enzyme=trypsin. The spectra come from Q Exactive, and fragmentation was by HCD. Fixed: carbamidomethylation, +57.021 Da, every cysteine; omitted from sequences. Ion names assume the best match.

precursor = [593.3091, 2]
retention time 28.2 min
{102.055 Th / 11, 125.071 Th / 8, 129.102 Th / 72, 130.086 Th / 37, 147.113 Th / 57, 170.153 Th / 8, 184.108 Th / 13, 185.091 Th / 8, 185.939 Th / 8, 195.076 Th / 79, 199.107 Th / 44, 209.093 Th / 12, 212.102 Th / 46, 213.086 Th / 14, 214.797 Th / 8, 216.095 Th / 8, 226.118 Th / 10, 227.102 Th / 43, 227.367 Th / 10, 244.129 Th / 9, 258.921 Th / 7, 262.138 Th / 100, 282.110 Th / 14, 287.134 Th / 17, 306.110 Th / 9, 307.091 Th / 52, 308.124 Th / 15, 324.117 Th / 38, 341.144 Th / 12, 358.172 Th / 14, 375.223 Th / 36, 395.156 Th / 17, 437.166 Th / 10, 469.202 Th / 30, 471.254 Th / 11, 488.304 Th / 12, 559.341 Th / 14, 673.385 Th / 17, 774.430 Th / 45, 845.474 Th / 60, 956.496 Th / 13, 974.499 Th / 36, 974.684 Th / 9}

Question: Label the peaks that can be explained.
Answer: y1 +K (147.11) | y2 +D (262.14) | y3 +I (375.22) | y4 +L (488.30) | y5 +A (559.34) | y6 +N (673.39) | y7 +T (774.43) | y8 +A (845.47) | y9 +E (974.50) | b2 +NP (212.10) | b3 +E (341.14) | y1-H2O (129.10) | y1-NH3 (130.09) | y2-H2O (244.13) | y9-H2O (956.50) | b2-NH3 (195.08) | b3-NH3 (324.12) | b4-NH3 (395.16) | a2 (184.11) | internal PE-CO (199.11) | internal PE-H2O (209.09) | internal TN (216.10) | internal PE (227.10) | internal ATN (287.13) | internal ATNA (358.17) | immonium E (102.06)

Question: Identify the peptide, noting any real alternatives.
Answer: NPEATNALIDK
Reliability: 0.99

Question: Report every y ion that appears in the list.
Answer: y1, y2, y3, y4, y5, y6, y7, y8 and y9.

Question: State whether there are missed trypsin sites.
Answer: No missed sites.